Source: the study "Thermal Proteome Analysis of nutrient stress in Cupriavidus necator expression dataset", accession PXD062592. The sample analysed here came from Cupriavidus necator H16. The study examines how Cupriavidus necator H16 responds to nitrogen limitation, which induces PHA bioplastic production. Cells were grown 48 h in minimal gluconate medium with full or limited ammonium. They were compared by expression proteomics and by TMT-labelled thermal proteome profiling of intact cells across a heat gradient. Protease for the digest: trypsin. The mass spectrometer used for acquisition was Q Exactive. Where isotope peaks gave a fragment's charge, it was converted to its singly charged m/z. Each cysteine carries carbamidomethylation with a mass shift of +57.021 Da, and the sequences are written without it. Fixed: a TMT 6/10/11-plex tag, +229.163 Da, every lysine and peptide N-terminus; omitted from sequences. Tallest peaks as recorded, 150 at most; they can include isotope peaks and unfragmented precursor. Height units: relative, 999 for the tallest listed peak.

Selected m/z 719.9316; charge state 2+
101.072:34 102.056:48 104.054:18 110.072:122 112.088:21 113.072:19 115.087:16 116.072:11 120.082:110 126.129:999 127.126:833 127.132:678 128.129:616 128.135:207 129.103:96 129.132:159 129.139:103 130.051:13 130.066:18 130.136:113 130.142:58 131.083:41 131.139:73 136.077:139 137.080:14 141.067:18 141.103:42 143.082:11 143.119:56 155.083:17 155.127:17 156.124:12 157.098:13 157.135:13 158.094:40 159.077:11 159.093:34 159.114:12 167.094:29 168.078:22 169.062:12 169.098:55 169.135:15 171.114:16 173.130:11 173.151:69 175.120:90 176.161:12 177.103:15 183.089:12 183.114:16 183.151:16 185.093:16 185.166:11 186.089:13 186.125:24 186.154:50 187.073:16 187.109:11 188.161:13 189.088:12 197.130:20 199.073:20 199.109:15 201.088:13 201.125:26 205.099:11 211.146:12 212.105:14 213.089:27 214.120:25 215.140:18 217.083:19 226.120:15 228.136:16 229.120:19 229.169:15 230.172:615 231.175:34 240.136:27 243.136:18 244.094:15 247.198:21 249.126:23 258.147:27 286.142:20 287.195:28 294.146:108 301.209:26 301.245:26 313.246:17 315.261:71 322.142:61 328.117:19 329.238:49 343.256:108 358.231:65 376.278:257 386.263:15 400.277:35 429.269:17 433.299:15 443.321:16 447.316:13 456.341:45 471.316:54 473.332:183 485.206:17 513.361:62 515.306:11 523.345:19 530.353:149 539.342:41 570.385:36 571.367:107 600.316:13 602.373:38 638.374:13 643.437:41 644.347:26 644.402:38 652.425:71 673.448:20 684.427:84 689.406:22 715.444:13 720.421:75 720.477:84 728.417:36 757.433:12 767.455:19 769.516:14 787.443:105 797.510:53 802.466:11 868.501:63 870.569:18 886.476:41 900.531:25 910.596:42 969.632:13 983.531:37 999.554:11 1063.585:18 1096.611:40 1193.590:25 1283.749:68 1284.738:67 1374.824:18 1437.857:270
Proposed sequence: LLDTDLYK [0.99]
PTMs: only the fixed ones
Calculated monoisotopic mass: 1437.8485 Da
Precursor error: +0.1 ppm
Cleavages seen: 7 of 7
Source protein: Nicotinate phosphoribosyltransferase (pncB, Q0K8J9)
Organism: Cupriavidus necator
Neutral mass: 1437.849 Da
Fragment ions:
m/z 126.129: tag reporter
m/z 127.126: tag reporter
m/z 127.132: tag reporter
m/z 128.129: tag reporter
m/z 230.172: tag ion
m/z 376.278: y1
m/z 128.135: tag reporter
m/z 129.132: tag reporter
m/z 136.077: imm Y
m/z 130.136: tag reporter
m/z 343.256: b1
m/z 571.367: b3
m/z 787.443: b5
m/z 129.139: tag reporter
m/z 131.139: tag reporter
m/z 315.261: a1
m/z 652.425: y3
m/z 868.501: y5
m/z 130.142: tag reporter
m/z 456.341: b2
m/z 539.342: y2
m/z 1096.611: y7
m/z 983.531: y6
m/z 231.175: tag ion isotope
m/z 900.531: b6
m/z 767.455: y4
m/z 1063.585: b7
m/z 137.080: imm Y isotope